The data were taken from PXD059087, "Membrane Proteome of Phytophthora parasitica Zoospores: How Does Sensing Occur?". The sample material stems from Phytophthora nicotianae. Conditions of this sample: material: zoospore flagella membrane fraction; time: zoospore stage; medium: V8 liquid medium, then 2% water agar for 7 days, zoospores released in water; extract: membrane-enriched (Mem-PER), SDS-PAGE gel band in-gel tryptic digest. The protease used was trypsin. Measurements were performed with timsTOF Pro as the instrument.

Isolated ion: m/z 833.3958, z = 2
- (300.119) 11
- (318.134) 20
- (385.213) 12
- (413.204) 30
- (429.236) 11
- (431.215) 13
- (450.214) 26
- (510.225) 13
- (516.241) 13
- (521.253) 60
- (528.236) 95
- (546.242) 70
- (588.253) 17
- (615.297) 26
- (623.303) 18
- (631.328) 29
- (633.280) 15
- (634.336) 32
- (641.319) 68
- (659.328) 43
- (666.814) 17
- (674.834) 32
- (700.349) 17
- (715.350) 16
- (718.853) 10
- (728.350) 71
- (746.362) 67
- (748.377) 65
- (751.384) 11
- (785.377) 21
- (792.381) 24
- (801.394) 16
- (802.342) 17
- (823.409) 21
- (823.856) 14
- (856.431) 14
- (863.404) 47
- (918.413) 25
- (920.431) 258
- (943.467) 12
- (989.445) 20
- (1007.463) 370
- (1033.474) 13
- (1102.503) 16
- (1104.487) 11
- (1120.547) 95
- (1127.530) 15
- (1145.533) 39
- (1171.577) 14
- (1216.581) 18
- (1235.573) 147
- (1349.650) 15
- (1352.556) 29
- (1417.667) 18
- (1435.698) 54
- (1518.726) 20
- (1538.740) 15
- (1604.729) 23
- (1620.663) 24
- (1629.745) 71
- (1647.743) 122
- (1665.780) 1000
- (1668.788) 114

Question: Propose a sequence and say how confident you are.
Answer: ETSIDLSGDNLAM[Oxidation]QR 0.99

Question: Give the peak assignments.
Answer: 450.214 [y3]; 521.253 [y4]; 634.336 [y5]; 748.377 [y6]; 863.404 [y7]; 920.431 [y8]; 1007.463 [y9]; 1120.547 [y10]; 1235.573 [y11]; 674.834 [y12++]; 1435.698 [y13]; 318.134 [b3]; 431.215 [b4]; 546.242 [b5]; 659.328 [b6]; 746.362 [b7]; 918.413 [b9]; 1145.533 [b11]; 1216.581 [b12]; 856.431 [y8-CH4SO]; 943.467 [y9-CH4SO]; 989.445 [y9-H2O]; 1171.577 [y11-CH4SO]; 1417.667 [y13-H2O]; 1518.726 [y14-H2O]; 300.119 [b3-H2O]; 413.204 [b4-H2O]; 528.236 [b5-H2O]; 641.319 [b6-H2O]; 728.350 [b7-H2O]; 785.377 [b8-H2O]; 1127.530 [b11-H2O]; 801.394 [p-CH4SO++]; 1665.780 [p]; 429.236 [int. SIDL]

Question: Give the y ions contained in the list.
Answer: y3, y4, y5, y6, y7, y8, y9, y10, y11, y12 and y13.

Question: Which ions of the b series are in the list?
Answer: b3, b4, b5, b6, b7, b9, b11 and b12.

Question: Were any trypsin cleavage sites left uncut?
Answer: No, none.